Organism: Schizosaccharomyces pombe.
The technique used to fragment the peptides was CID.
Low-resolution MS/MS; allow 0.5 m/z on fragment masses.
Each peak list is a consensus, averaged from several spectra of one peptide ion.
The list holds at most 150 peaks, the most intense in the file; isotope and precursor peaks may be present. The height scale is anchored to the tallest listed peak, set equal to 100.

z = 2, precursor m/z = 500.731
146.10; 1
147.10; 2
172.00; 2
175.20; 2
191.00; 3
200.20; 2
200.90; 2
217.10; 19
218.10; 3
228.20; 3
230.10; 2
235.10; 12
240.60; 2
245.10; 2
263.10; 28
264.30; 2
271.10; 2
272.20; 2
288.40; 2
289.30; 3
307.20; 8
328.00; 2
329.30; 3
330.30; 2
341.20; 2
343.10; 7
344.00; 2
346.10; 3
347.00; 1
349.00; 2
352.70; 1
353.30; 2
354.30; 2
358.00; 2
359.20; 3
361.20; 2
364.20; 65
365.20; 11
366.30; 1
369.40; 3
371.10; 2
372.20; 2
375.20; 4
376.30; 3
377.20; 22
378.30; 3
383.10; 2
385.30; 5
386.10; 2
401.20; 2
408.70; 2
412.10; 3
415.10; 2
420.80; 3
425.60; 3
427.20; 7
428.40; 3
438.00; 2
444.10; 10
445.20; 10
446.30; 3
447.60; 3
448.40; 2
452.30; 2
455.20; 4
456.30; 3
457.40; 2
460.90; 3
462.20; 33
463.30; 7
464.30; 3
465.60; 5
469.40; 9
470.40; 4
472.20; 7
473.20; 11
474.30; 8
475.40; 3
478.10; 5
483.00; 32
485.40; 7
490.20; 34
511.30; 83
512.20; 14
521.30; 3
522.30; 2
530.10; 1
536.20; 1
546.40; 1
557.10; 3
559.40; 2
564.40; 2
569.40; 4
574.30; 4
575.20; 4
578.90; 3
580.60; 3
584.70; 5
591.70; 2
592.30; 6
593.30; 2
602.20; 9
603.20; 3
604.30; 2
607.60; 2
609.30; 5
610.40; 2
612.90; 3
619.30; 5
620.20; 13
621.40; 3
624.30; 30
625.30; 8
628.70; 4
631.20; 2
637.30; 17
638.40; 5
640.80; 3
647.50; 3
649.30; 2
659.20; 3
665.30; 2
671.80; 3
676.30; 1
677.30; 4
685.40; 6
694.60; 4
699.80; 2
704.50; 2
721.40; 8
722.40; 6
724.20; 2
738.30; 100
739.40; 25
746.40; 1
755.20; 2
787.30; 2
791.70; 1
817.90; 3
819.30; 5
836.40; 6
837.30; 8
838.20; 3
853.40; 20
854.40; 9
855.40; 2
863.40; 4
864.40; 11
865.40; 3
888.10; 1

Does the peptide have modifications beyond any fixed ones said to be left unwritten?
Modified: yes (carbamidomethylation on C7).

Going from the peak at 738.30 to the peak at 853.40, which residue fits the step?
Observed difference: 115.10. Matching residue: aspartate (D). Residue mass: 115.03.

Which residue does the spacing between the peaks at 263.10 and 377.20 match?
The match is asparagine (N): gap 114.10, residue mass 114.04.

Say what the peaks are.
- 147.10: y1
- 307.20: y2
- 364.20: y3
- 511.30: y4
- 624.30: y5
- 738.30: y6
- 853.40: y7
- 263.10: b2
- 377.20: b3
- 490.20: b4
- 637.30: b5
- 854.40: b7
- 359.20: b3-H2O
- 472.20: b4-H2O
- 473.20: b4-NH3
- 619.30: b5-H2O
- 620.20: b5-NH3
- 677.30: b6-NH3
- 837.30: b7-NH3
- 235.10: a2
- 365.20: y3 13C
- 378.30: b3 13C
- 512.20: y4 13C
- 625.30: y5 13C
- 638.40: b5 13C
- 739.40: y6 13C
- 838.20: b7-NH3 13C
- 855.40: b7 13C

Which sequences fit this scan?
#1 FDNLFGC(cam)K (confidence 99%)

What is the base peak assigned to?
That's y6 at m/z 738.30, in other words the last 6 residues (NLFGCK), charge 1+.